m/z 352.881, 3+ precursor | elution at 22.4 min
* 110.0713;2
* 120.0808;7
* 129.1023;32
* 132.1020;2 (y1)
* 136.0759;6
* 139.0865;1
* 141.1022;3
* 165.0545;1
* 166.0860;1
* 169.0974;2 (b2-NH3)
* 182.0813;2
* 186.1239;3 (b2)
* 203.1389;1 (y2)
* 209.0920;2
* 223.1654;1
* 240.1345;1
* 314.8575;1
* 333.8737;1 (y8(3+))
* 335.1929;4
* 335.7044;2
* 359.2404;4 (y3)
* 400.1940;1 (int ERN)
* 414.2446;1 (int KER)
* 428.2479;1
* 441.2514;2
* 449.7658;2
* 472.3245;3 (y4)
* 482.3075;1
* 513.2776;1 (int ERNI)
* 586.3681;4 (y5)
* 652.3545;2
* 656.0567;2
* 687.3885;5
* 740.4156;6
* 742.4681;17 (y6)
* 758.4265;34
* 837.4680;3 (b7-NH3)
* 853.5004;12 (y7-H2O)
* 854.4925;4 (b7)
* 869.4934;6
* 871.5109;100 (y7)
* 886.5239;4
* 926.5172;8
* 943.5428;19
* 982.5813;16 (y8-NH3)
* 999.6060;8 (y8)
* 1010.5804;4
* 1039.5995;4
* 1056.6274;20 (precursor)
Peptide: GKERNIRAL - 99%
PTMs: none
Elemental formula: C44H81N17O13
Calculated mass: 1055.6200 Da
Backbone bonds with an ion: 8 of 8
Observed mass: 1055.621 Da
Residues the ladder does not order: none

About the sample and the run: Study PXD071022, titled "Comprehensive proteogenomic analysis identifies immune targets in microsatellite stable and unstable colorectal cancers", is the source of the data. Sample: Homo sapiens. Experimental condition: material: primary tumor tissue (colon); clinical group: colorectal adenocarcinoma; extract: HLA class I peptides (W6/32 immunoprecipitation). No protease step here; the peptides were measured undigested. Note that the instrument was Orbitrap Ascend.